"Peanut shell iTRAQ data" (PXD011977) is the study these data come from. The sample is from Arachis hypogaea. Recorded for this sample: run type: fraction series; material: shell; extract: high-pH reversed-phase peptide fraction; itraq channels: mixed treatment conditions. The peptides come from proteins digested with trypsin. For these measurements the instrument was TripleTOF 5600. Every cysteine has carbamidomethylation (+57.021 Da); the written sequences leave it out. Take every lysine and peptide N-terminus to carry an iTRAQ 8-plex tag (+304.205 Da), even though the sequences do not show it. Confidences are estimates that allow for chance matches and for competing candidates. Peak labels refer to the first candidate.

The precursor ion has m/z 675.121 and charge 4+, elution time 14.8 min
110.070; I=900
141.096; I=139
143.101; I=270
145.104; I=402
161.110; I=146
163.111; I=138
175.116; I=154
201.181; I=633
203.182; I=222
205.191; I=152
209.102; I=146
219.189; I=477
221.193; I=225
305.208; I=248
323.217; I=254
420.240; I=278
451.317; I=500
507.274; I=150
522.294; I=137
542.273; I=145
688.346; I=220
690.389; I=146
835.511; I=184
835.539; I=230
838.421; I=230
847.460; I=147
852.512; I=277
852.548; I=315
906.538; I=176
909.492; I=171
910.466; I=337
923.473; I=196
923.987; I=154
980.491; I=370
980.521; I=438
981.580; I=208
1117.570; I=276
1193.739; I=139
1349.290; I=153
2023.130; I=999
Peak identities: y1+ (175.116), y4-NH3+ (542.273), b2-NH3+ (835.511), b2+ (852.548), y16++ (923.473), b3+ (981.580), b5+ (1193.739)
Top candidate: KN[+0.9840]EIVFTAPTGEEINNRR, 0.60
Neutral mass: 2696.455 Da